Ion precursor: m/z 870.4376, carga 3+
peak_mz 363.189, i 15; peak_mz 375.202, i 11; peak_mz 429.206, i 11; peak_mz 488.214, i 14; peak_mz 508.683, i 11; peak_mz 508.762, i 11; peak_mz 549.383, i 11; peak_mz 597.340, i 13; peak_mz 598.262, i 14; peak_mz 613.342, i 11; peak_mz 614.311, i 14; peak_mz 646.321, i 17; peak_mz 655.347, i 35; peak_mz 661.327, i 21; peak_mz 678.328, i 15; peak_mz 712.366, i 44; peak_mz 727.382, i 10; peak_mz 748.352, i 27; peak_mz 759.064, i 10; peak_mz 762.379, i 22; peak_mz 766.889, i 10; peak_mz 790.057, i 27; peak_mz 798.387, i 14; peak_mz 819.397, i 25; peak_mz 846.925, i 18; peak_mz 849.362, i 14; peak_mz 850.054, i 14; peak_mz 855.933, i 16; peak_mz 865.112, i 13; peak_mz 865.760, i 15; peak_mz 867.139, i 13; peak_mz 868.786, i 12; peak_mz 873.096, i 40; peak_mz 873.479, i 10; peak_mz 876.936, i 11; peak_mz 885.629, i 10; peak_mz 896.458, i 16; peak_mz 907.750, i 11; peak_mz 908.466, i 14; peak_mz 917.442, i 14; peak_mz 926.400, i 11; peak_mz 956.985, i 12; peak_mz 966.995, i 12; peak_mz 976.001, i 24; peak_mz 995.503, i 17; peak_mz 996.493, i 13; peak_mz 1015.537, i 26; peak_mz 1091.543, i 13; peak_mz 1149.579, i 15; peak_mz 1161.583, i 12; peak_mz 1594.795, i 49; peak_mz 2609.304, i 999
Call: IEADGKFPHLLSN(deam)GNPVASGSLDGGR - uncertain, 45%
Fragment ions: 429.21 (b4) | 614.31 (b6) | 661.33 (y7) | 712.37 (b13++) | 748.35 (y8) | 819.40 (y9) | 995.50 (b9) | 1091.54 (b10-NH3) | 1594.80 (b15) | 2609.30 (precursor)

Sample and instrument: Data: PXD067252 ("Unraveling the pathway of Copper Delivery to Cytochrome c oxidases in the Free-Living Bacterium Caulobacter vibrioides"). The sample was sourced from Caulobacter vibrioides NA1000. Conditions of this sample: strain: NA1000; material: whole cells. Digest: trypsin. The instrument in this experiment was timsTOF Pro.